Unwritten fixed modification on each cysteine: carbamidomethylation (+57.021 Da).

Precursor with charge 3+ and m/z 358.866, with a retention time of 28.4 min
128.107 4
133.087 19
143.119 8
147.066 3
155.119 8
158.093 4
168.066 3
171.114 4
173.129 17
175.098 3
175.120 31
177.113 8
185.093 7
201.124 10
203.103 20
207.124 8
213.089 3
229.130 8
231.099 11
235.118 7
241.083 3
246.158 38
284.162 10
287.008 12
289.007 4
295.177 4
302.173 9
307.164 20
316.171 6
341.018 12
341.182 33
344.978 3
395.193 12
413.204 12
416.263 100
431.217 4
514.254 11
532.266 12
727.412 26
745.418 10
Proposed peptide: VTEESLGLAR (99%)
Calculated monoisotopic mass: 1073.5717 Da
From protein: KN motif and ankyrin repeat domain-containing protein 4 (KANK4, Q5T7N3)
Protein positions: 327-336
Measured neutral mass: 1073.576 Da
Annotation:
- 175.12: y1
- 246.16: y2
- 416.26: y4
- 745.42: y7
- 201.12: b2
- 158.09: y1-NH3
- 229.13: y2-NH3
- 727.41: y7-H2O
- 173.13: a2
- 302.17: a3
- 143.12: int LG-CO
- 171.11: int LG
- 203.10: int TE-CO
- 213.09: int TE-H2O
- 231.10: int TE

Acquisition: Taxonomy: Homo sapiens. The digesting enzyme was trypsin. Method used for fragmentation: HCD.